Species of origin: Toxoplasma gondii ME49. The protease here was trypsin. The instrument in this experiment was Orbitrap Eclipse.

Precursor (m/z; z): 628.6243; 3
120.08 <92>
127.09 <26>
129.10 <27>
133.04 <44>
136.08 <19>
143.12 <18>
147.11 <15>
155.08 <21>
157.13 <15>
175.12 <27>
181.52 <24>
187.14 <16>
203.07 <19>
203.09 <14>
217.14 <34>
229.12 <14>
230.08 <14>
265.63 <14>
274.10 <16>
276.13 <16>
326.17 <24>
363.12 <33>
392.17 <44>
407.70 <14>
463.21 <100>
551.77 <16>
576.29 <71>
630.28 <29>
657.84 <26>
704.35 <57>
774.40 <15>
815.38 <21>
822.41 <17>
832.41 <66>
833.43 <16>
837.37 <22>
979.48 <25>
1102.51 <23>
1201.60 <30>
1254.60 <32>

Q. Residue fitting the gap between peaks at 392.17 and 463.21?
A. It works out to 71.04, which fits alanine (A) (residue mass 71.04).

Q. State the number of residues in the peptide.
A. The peptide is 17 residues long.

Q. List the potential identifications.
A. AMC[Carbamidomethyl]PGISSTFQQLAGC[Carbamidomethyl]R
P(correct): 0.99

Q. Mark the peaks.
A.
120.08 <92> F immonium
127.09 <26> PG-CO internal
129.10 <27> none
133.04 <44> C(cam) immonium
136.08 <19> none
143.12 <18> none
147.11 <15> none
155.08 <21> PG internal
157.13 <15> none
175.12 <27> y_1
181.52 <24> none
187.14 <16> none
203.07 <19> none
203.09 <14> b_2
217.14 <34> none
229.12 <14> none
230.08 <14> none
265.63 <14> none
274.10 <16> none
276.13 <16> FQ internal
326.17 <24> none
363.12 <33> b_3
392.17 <44> y_3
407.70 <14> none
463.21 <100> y_4
551.77 <16> none
576.29 <71> y_5
630.28 <29> b_6
657.84 <26> none
704.35 <57> y_6
774.40 <15> none
815.38 <21> y_7-NH3
822.41 <17> none
832.41 <66> y_7
833.43 <16> none
837.37 <22> none
979.48 <25> y_8
1102.51 <23> none
1201.60 <30> none
1254.60 <32> y_11

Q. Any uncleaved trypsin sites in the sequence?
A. Count: 0.

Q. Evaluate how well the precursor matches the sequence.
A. m/z calculated: 628.6235. Resulting error: +1.2 ppm.